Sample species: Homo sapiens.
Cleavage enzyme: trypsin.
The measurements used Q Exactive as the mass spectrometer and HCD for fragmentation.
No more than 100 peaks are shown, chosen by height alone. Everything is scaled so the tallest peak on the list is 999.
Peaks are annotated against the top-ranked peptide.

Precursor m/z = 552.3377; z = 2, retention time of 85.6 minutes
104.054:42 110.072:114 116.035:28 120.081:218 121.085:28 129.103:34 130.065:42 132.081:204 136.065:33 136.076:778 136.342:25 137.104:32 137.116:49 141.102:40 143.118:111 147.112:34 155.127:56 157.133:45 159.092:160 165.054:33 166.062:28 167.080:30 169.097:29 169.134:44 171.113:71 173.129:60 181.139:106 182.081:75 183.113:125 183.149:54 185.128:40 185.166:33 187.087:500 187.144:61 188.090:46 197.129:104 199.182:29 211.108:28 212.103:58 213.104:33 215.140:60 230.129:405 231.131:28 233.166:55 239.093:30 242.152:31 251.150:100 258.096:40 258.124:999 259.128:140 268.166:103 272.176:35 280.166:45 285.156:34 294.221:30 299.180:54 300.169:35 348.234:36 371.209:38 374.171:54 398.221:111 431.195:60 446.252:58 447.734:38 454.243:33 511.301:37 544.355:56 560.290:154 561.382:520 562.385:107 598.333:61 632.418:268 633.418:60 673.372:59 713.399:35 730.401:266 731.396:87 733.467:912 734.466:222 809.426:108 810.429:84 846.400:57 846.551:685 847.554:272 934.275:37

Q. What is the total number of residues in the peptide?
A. Its length is 10 residues.

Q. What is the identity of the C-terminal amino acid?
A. It is arginine (R).

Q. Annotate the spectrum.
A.
181.139: y_1
294.221: y_2
561.382: y_5
632.418: y_6
733.467: y_7
846.551: y_8
258.124: b_2
371.209: b_3
348.234: y_3-NH3
544.355: y_5-NH3
454.243: b_4-H2O
230.129: a_2
141.102: int(AP-CO)
143.118: int(VA-CO)
157.133: int(AL-CO)
169.097: int(AP)
169.134: int(PV-CO)
171.113: int(VA)
185.128: int(AL)
187.144: int(IT-CO)
197.129: int(PV)
215.140: int(IT)
268.166: int(APV)
272.176: int(WI-CO)
300.169: int(WI)
159.092: imm(W)
231.131: a_2 iso1
259.128: b_2 iso1
562.385: y_5 iso1
633.418: y_6 iso1
734.466: y_7 iso1
847.554: y_8 iso1

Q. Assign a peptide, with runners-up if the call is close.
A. AWITAPVALR(+6.02) (very strong, 99%)

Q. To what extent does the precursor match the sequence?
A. The mass error is +1.3 ppm, as the calculated m/z is 552.3370.

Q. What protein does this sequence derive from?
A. Desmoglein-2 (DSG2, Q14126), residues 50 to 59.

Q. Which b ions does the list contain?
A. b2 and b3.